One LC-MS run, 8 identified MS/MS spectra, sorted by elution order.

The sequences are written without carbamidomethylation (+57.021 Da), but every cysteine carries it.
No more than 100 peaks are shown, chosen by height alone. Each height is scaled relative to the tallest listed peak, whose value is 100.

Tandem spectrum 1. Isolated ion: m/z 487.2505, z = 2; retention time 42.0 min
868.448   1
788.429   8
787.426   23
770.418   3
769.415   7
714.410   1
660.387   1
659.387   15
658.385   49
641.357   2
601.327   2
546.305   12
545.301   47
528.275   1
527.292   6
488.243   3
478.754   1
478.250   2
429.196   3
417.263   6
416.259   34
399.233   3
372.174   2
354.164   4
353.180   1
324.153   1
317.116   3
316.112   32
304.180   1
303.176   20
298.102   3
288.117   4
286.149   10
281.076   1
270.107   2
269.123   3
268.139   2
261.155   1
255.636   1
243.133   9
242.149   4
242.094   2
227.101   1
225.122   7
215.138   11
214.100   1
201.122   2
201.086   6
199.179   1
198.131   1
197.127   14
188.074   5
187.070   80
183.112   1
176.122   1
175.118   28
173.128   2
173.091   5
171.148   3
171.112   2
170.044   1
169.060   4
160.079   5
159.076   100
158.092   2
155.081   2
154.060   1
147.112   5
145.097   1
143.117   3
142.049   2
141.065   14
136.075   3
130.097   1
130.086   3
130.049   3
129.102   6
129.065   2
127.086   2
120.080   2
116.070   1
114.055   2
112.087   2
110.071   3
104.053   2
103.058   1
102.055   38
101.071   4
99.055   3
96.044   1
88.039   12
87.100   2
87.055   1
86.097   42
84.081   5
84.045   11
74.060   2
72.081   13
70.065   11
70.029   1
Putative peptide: DAELEIQR
Estimated confidence: probable, 90%
Close rivals: none in contention
Formula: C40H68N12O16 | Calculated monoisotopic mass: 972.4876 Da | Precursor neutral mass: 972.486 Da
Ion assignments:
159.076 → a2
187.070 → b2
658.385 → y5
545.301 → y4
86.097 → imm L/I
102.055 → imm E
416.259 → y3
316.112 → b3
175.118 → y1
787.426 → y6
303.176 → y2
659.387 → y5 13C
546.305 → y4 13C
88.039 → a1
215.138 → EL-CO internal
84.045 → imm E-H2O
286.149 → y2-NH3
243.133 → EL internal
788.429 → y6 13C
769.415 → y6-H2O
225.122 → EL-H2O internal
201.086 → AE internal
417.263 → y3 13C
527.292 → y4-H2O
173.091 → AE-CO internal
160.079 → a2 13C
188.074 → b2 13C
101.071 → imm Q
242.149 → IQ internal
169.060 → b2-H2O
288.117 → a3
354.164 → ELE-H2O internal
399.233 → y3-NH3
298.102 → b3-H2O
317.116 → b3 13C
429.196 → b4
770.418 → y6-H2O 13C
87.100 → imm L/I 13C
372.174 → ELE internal
112.087 → imm R-NH3
158.092 → y1-NH3
641.357 → y5-NH3
528.275 → y4-NH3
176.122 → y1 13C
304.180 → y2 13C
103.058 → imm E 13C
660.387 → y5 13C2

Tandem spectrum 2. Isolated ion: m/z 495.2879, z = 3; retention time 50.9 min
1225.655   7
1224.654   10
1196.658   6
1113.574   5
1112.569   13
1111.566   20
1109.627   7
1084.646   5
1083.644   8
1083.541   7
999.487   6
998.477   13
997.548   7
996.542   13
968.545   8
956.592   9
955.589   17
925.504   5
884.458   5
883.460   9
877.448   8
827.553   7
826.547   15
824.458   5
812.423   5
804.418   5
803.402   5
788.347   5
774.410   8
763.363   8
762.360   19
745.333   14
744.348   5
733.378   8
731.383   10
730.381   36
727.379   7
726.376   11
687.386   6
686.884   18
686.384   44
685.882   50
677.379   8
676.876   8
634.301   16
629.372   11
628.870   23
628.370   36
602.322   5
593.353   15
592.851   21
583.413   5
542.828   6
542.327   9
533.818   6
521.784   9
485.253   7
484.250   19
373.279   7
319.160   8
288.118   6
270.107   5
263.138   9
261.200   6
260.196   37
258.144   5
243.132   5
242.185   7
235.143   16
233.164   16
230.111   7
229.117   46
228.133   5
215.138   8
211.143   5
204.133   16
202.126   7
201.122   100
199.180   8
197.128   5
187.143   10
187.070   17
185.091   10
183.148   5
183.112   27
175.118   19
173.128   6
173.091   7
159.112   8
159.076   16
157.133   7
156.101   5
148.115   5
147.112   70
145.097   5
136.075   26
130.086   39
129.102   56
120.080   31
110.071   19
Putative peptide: IDATQESRPIILK
Estimated confidence: confident, 99%
Close rivals: none in contention
Formula: C65H114N18O21 | Calculated monoisotopic mass: 1482.8406 Da | Precursor neutral mass: 1482.842 Da
Ion assignments:
201.122 → a2
147.112 → y1
129.102 → y1-H2O
685.882 → y12(2+)
229.117 → b2
686.384 → y12(2+) 13C
130.086 → y1-NH3
260.196 → y2
628.370 → y11(2+)
628.870 → y11(2+) 13C
592.851 → y10(2+)
1111.566 → b10
686.884 → y12(2+) 13C2
955.589 → y8
187.070 → DA internal
159.076 → DA-CO internal
593.353 → y10(2+) 13C
826.547 → y7
745.333 → b7
998.477 → b9
1112.569 → b10 13C
629.372 → y11(2+) 13C2
1224.654 → b11
187.143 → y3(2+)
956.592 → y8 13C
542.327 → y9(2+)
1083.644 → y9
677.379 → y12-H2O(2+) 13C
676.876 → y12-H2O(2+)
202.126 → a2 13C
230.111 → TQ internal
173.091 → AT internal
242.185 → y2-H2O
1225.655 → b11 13C
373.279 → y3
827.553 → y7 13C
288.118 → DAT internal
1196.658 → a11
533.818 → y9-NH3(2+)
542.828 → y9(2+) 13C
687.386 → y12(2+) 13C3
999.487 → b9 13C
261.200 → y2 13C
145.097 → AT-CO internal
148.115 → y1 13C
183.148 → PI-CO internal
1084.646 → y9 13C
583.413 → y5
270.107 → DAT-H2O internal
211.143 → PI internal
1113.574 → b10 13C2

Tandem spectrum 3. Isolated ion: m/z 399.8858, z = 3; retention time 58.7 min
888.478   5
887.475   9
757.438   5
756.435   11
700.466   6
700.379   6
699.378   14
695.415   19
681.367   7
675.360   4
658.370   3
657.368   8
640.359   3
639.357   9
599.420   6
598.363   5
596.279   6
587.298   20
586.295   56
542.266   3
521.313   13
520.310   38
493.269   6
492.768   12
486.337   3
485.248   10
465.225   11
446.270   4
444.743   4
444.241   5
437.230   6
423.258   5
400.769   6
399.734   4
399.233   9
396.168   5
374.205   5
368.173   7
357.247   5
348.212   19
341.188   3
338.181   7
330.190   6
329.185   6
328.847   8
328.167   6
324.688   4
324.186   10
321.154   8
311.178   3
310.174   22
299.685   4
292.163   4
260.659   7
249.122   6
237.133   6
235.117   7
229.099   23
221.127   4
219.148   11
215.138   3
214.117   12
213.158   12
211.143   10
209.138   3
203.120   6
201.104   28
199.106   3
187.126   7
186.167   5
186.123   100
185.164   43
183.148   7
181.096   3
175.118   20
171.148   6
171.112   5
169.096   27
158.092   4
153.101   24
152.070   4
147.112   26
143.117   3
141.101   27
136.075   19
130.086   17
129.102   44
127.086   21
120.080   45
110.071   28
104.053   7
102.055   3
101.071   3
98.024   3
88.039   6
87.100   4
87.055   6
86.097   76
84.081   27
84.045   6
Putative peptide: NVPMVHPLYK
Estimated confidence: confident, 99%
Close rivals: none in contention
Formula: C56H88N14O13S | Calculated monoisotopic mass: 1196.6376 Da | Precursor neutral mass: 1196.636 Da
Ion assignments:
186.123 → a2
86.097 → imm L/I
129.102 → y1-H2O
520.310 → y4
110.071 → imm H
84.081 → imm K-NH3
147.112 → y1
310.174 → y2
136.075 → imm Y
130.086 → y1-NH3
521.313 → y4 13C
492.768 → y8(2+)
214.117 → b2
756.435 → y6
465.225 → PMVH internal
887.475 → y7
328.847 → y8(3+)
657.368 → y5
104.053 → imm M
187.126 → a2 13C
368.173 → MVH internal
260.659 → y4(2+)
87.055 → a1
328.167 → VPM internal
493.269 → y8(2+) 13C
757.438 → y6 13C
444.241 → y7(2+)
888.478 → y7 13C
374.205 → PLY internal
423.258 → y3
675.360 → PMVHPL internal
444.743 → y7(2+) 13C
87.100 → imm L/I 13C
292.163 → y2-H2O
311.178 → y2 13C
658.370 → y5 13C

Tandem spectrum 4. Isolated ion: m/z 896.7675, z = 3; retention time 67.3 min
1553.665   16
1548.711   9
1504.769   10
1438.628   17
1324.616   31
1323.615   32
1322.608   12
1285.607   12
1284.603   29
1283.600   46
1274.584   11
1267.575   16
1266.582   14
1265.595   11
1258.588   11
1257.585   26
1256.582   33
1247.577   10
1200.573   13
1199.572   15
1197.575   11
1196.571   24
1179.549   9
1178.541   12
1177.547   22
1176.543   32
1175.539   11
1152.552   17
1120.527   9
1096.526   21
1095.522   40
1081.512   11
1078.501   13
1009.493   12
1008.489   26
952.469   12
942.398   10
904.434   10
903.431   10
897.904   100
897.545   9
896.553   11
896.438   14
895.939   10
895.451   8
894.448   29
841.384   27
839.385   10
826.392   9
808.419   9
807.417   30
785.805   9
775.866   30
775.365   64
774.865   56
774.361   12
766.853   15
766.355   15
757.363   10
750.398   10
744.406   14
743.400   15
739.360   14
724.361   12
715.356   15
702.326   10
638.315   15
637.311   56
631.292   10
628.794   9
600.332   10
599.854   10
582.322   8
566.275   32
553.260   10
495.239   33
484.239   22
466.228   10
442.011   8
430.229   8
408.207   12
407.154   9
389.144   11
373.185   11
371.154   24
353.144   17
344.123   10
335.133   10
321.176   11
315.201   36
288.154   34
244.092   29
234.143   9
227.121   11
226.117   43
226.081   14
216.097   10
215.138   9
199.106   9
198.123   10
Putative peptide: EGTTISSVATNSGSISTSNSGIAASSSSK
Estimated confidence: probable, 90%
Close rivals: none in contention
Formula: C106H182N32O49 | Calculated monoisotopic mass: 2687.2733 Da | Precursor neutral mass: 2687.281 Da
Ion assignments:
637.311 → y7
1283.600 → y14
1095.522 → y12
288.154 → ISS internal
495.239 → y5
566.275 → y6
807.417 → y9
1284.603 → y14 13C
894.448 → y10
1008.489 → y11
1196.571 → y13
371.154 → b4-H2O
484.239 → b5-H2O
1096.526 → y12 13C
1267.575 → y14-NH3 13C
638.315 → y7 13C
1266.582 → y14-NH3
1078.501 → y12-NH3
1009.493 → y11 13C
1285.607 → y14 13C2
408.207 → y4
1274.584 → b14-H2O
1265.595 → y14-H2O
321.176 → y3
1197.575 → y13 13C
750.398 → y8
757.363 → b8-H2O
234.143 → y2
808.419 → y9 13C
895.451 → y10 13C

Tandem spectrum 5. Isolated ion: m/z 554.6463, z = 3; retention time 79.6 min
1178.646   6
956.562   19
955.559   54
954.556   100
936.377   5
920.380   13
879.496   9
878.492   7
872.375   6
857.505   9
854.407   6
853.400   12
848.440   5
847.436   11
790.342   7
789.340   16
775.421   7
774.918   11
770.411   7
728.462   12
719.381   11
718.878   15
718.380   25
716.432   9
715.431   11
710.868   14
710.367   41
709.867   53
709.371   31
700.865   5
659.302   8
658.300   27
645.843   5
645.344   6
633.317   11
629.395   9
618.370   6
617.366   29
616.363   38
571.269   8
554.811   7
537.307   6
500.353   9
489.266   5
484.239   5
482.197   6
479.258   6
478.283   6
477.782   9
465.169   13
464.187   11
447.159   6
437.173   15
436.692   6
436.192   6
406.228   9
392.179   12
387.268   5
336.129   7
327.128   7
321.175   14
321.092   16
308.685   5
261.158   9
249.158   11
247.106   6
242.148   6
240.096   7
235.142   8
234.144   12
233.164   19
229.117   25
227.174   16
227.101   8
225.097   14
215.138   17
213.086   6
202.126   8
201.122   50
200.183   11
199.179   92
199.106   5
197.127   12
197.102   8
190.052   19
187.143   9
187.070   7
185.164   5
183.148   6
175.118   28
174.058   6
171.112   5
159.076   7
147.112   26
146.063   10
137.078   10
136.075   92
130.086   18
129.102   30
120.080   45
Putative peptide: LIQESHPEVELIVR
Estimated confidence: confident, 99%
Close rivals: none in contention
Formula: C74H124N20O23 | Calculated monoisotopic mass: 1660.9148 Da | Precursor neutral mass: 1660.917 Da
Ion assignments:
954.556 → y8
199.179 → a2
955.559 → y8 13C
709.867 → y12-NH3(2+)
710.367 → y12-NH3(2+) 13C
709.371 → y12-H2O(2+)
175.118 → y1
718.380 → y12(2+)
956.562 → y8 13C2
227.174 → b2
718.878 → y12(2+) 13C
710.868 → y12-NH3(2+) 13C2
728.462 → y6
719.381 → y12(2+) 13C2
200.183 → a2 13C
774.918 → y13(2+)
629.395 → y5
500.353 → y4
477.782 → y8(2+)
857.505 → y7
775.421 → y13(2+) 13C
1178.646 → y10
478.283 → y8(2+) 13C
645.344 → y11-H2O(2+)
537.307 → y9-H2O(2+)
482.197 → QESH internal
387.268 → y3
645.843 → y11-H2O(2+) 13C

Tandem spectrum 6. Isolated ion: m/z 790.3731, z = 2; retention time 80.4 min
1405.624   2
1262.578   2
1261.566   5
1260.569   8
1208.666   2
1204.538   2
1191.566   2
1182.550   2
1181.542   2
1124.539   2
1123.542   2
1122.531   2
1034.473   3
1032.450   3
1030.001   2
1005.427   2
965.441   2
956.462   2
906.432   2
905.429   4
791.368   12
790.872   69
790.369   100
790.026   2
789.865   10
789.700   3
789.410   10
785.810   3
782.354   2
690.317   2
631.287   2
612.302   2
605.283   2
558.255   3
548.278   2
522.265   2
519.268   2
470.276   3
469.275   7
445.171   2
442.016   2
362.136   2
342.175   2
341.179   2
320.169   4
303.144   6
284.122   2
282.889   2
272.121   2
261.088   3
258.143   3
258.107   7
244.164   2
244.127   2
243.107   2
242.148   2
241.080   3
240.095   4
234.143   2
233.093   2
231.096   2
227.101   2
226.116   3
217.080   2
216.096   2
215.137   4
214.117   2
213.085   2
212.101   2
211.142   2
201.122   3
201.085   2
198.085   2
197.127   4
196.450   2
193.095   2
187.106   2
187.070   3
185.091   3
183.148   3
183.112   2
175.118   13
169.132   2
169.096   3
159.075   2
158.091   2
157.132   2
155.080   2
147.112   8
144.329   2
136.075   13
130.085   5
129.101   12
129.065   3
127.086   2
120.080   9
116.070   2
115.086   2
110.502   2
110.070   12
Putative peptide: YRPEEVEEMIER
Estimated confidence: confident, 99%
Close rivals: none in contention
Formula: C67H106N18O24S | Calculated monoisotopic mass: 1578.7348 Da | Precursor neutral mass: 1578.732 Da
Ion assignments:
790.369 → prec(2+)
790.872 → prec(2+) 13C
136.075 → imm Y
175.118 → y1
791.368 → prec(2+) 13C2
1260.569 → y10
303.144 → b2-NH3
1261.566 → y10 13C
320.169 → b2
905.429 → y7
1034.473 → y8
1032.450 → b8
548.278 → y4
906.432 → y7 13C
1262.578 → y10 13C2
158.091 → y1-NH3
1405.624 → b11

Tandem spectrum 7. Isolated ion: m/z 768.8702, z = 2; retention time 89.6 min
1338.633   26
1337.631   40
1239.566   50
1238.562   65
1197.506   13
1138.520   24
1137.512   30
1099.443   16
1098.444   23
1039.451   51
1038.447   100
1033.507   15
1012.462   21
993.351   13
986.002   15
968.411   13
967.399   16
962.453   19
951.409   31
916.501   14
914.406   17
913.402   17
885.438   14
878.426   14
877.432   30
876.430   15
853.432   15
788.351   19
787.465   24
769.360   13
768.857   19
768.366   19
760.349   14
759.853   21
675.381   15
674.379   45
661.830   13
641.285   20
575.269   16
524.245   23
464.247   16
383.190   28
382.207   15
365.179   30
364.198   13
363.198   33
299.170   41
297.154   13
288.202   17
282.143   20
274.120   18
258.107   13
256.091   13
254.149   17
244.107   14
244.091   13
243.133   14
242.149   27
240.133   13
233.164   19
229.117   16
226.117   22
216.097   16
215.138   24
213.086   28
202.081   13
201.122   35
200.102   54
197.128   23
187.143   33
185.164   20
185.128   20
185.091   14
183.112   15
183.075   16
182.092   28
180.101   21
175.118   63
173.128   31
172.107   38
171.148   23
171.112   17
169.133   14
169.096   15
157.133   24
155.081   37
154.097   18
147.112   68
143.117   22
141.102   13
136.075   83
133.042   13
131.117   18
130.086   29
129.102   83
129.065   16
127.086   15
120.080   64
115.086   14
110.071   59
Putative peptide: QAVTVSYFYDSTR
Estimated confidence: confident, 99%
Close rivals: none in contention
Formula: C69H101N17O23 | Calculated monoisotopic mass: 1535.7256 Da | Precursor neutral mass: 1535.726 Da
Ion assignments:
1038.447 → y8
136.075 → imm Y
1238.562 → y10
120.080 → imm F
175.118 → y1
200.102 → b2
1039.451 → y8 13C
1239.566 → y10 13C
299.170 → b3
1337.631 → y11
172.107 → a2
363.198 → y3
951.409 → y7
1137.512 → y9
182.092 → b2-H2O
383.190 → b4-NH3
1338.633 → y11 13C
1138.520 → y9 13C
759.853 → prec-H2O(2+)
641.285 → y5
282.143 → b3-NH3
788.351 → y6
183.075 → b2-NH3
382.207 → b4-H2O
760.349 → prec-H2O(2+) 13C
364.198 → y3 13C
Probable second peptide in the scan: LAGDDM[Oxidation]EISAVELR/2 at m/z 767.87, with b2 185.128, b3 242.149, y2 288.202, y6 674.379, y7 787.465, y8 916.501

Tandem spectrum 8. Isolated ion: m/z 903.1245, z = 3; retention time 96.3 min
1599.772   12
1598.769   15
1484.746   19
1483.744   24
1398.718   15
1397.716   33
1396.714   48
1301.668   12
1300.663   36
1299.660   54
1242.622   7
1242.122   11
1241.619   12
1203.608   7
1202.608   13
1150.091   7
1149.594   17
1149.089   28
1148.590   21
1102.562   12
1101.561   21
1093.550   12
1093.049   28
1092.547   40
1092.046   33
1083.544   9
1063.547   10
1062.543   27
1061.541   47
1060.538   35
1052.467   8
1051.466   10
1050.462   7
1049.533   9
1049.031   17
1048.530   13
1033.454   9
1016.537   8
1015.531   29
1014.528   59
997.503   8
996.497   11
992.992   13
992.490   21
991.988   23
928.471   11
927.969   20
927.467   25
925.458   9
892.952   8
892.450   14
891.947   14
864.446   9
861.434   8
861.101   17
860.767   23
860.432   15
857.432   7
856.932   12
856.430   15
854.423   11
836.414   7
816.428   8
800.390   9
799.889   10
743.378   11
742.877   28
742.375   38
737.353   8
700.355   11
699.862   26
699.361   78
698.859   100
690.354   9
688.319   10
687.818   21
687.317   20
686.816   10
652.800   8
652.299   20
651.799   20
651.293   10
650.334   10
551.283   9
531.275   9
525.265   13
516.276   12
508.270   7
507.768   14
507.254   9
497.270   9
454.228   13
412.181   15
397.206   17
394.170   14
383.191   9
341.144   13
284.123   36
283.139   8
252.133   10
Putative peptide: AGPGELSLEAALDSPPTSPTGSRPGSGAK
Estimated confidence: confident, 99%
Close rivals: none in contention
Formula: C114H187N33O43 | Calculated monoisotopic mass: 2706.3461 Da | Precursor neutral mass: 2706.352 Da
Ion assignments:
698.859 → y15(2+)
699.361 → y15(2+) 13C
1014.528 → y11
1299.660 → y14
1396.714 → y15
1092.547 → y23(2+) 13C
742.375 → y16(2+)
284.123 → PGE internal
1300.663 → y14 13C
1397.716 → y15 13C
1092.046 → y23(2+)
1015.531 → y11 13C
1093.049 → y23(2+) 13C2
1149.089 → y24(2+) 13C
742.877 → y16(2+) 13C
699.862 → y15(2+) 13C2
927.467 → y20(2+)
1483.744 → y16
991.988 → y21(2+)
860.767 → y27(3+) 13C
992.490 → y21(2+) 13C
1101.561 → y12
1148.590 → y24(2+)
927.969 → y20(2+) 13C
1484.746 → y16 13C
1149.594 → y24(2+) 13C2
861.101 → y27(3+) 13C2
1049.031 → y22(2+) 13C
397.206 → PGEL internal
860.432 → y27(3+)
412.181 → b5
856.430 → y18(2+)
1398.718 → y15 13C2
1598.769 → y17
891.947 → y19(2+)
507.768 → y11(2+)
892.450 → y19(2+) 13C
394.170 → b5-H2O
1048.530 → y22(2+)
525.265 → b6
992.992 → y21(2+) 13C2
341.144 → GPGE internal
1202.608 → y13
1093.550 → y23(2+) 13C3
1599.772 → y17 13C
856.932 → y18(2+) 13C
1241.619 → y26(2+)
1301.668 → y14 13C2
516.276 → y6
1102.562 → y12 13C
743.378 → y16(2+) 13C2
1242.122 → y26(2+) 13C
996.497 → b11
854.423 → b9
928.471 → y20(2+) 13C2
650.334 → y14(2+)
799.889 → y17(2+)
925.458 → b10
800.390 → y17(2+) 13C
1049.533 → y22(2+) 13C2
1083.544 → y12-H2O
383.191 → SPPT internal
497.270 → a6
507.254 → b6-H2O
551.283 → y12(2+)
1016.537 → y11 13C2
861.434 → y27(3+) 13C3
892.952 → y19(2+) 13C2
816.428 → y9
997.503 → b11 13C
283.139 → b4
1150.091 → y24(2+) 13C3
508.270 → y11(2+) 13C
836.414 → b9-H2O
1242.622 → y26(2+) 13C2
1203.608 → y13 13C
857.432 → y18(2+) 13C2

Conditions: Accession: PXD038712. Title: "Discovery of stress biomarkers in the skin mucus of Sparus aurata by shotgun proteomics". Source organism: Sparus aurata. Conditions of this sample: material: skin mucus; treatment: hypoxia. Cleavage enzyme: trypsin. The mass spectrometer used for acquisition was Q Exactive.